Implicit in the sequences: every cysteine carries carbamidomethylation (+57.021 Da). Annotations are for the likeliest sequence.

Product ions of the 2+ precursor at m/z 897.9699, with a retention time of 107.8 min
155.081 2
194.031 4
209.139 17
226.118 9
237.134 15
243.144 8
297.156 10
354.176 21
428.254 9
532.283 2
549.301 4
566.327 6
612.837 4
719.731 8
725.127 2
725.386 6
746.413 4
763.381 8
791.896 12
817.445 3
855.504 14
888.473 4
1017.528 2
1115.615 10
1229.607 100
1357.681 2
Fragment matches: {"internal GP": 155.081, "internal QP": 226.118, "internal PAQ": 297.156, "internal GPAQ": 354.176, "y4": 532.283, "b6-NH3": 549.301, "b6": 566.327, "y6": 746.413, "y14^2": 763.381, "y15^2": 791.896, "y7": 817.445, "y9": 1017.528, "y11": 1229.607, "y12": 1357.681}
Best candidate: VIGPAQPDEAATLTQQR, probability 99%
Chemical formula: C76H127N23O27; Bond coverage: 8 of 16; Organism: Pseudomonas putida; Measured neutral mass: 1793.925 Da; Residues whose order the peaks leave open: V1-I2, P4-A5, P7-D8, E9-A10, T12-L13, T14-R17

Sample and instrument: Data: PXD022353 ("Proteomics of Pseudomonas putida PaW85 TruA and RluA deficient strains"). Taxon: Pseudomonas putida KT2440. The sample: strain: PaW85 (KT2440 isogenic); material: whole cells; genotype: wild type; medium: M9 glucose + casamino acids; time: mid-log phase. Protease for the digest: trypsin. The mass spectrometer used for acquisition was LTQ Orbitrap XL.